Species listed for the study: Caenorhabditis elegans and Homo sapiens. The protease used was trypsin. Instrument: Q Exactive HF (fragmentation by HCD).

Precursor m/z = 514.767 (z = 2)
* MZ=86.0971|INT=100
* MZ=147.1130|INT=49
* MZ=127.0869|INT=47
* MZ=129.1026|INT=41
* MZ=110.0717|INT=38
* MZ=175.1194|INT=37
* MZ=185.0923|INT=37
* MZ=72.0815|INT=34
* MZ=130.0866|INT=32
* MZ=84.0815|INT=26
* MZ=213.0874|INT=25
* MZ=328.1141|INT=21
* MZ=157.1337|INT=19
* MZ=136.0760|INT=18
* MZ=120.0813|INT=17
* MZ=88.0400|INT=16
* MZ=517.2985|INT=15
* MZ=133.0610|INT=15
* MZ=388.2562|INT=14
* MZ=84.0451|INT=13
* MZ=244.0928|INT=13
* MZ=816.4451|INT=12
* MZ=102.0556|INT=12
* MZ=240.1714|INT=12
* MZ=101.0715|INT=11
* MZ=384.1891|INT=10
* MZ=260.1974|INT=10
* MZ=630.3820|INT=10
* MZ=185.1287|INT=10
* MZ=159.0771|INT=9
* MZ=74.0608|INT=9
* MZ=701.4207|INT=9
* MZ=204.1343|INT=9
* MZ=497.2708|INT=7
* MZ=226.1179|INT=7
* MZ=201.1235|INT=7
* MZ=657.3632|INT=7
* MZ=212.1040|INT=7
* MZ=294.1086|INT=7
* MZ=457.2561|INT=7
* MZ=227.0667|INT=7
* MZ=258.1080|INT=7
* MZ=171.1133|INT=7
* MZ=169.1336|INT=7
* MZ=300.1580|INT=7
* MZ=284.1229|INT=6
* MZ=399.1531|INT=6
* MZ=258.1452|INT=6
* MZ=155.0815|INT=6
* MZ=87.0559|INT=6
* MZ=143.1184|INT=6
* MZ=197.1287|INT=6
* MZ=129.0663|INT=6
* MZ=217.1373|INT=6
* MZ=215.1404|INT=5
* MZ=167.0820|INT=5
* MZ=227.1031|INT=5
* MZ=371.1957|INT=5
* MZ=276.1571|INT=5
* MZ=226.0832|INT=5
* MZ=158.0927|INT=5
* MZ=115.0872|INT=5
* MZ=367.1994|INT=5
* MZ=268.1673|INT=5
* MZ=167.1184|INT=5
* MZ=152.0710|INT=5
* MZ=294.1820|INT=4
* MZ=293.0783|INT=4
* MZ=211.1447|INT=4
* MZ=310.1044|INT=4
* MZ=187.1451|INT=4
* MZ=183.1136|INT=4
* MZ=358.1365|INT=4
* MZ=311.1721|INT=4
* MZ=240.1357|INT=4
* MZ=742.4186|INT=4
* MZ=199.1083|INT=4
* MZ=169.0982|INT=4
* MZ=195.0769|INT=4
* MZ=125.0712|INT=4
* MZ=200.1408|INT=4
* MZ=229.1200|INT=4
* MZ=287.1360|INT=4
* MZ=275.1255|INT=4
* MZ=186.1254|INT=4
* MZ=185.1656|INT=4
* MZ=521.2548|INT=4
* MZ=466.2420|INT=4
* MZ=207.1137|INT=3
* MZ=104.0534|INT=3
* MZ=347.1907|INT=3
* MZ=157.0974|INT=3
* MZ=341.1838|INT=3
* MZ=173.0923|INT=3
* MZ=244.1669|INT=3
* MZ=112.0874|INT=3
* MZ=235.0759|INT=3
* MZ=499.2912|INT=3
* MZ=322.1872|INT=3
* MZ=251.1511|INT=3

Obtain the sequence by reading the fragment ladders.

The precursor's neutral mass is 1027.519 Da, given m/z 514.767 and charge 2+.

Take water plus a proton (19.018) as the start and read the y series from the C-terminus:
y1 147.1130: +128.0952 = K
y2 260.1974: +113.0844 = L/I
y 388.2562: +128.0588 = tentatively Q, or A + G, order unknown
y 517.2985: +129.0423 = E
y 630.3820: +113.0835 = L/I
y 701.4207: +71.0387 = A
y 816.4451: +115.0244 = D
From: last y ion; to: whole peptide (MH+); difference: 212.08 = tentatively D + P, order unknown

The b series goes from the N-terminus, and its starting value is a proton (1.007):
b2 213.0874: +212.0801 = tentatively D + P, order unknown
b3 328.1141: +115.0267 = D
b4 399.1531: +71.0390 = A

Putting the steps together: <212.0801>DALE<128.0588>LK. This is not a full sequence. Mass does not tell L from I, so L stands for either.

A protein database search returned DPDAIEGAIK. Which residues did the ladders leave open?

DP accounts for the 212.0801 gap (calc. 212.080).
GA accounts for the 128.0588 gap (calc. 128.059).
Peptide mass: 1027.519 Da (calculated).

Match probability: 99%
Fragment assignments:
m/z 147.11: y1
m/z 260.20: y2
m/z 388.26: y4
m/z 517.30: y5
m/z 630.38: y6
m/z 701.42: y7
m/z 816.45: y8
m/z 457.26: y9++
m/z 213.09: b2
m/z 328.11: b3
m/z 399.15: b4
m/z 129.10: y1-H2O
m/z 130.09: y1-NH3
m/z 499.29: y5-H2O
m/z 195.08: b2-H2O
m/z 310.10: b3-H2O
m/z 88.04: a1
m/z 185.09: a2
m/z 258.11: int. EGA
m/z 284.12: int. PDA
m/z 300.16: int. DAI
m/z 371.20: int. AIEG
m/z 84.05: Imm-E-H2O
m/z 84.08: Imm-K-NH3
m/z 86.10: Imm-L/I
m/z 102.06: Imm-E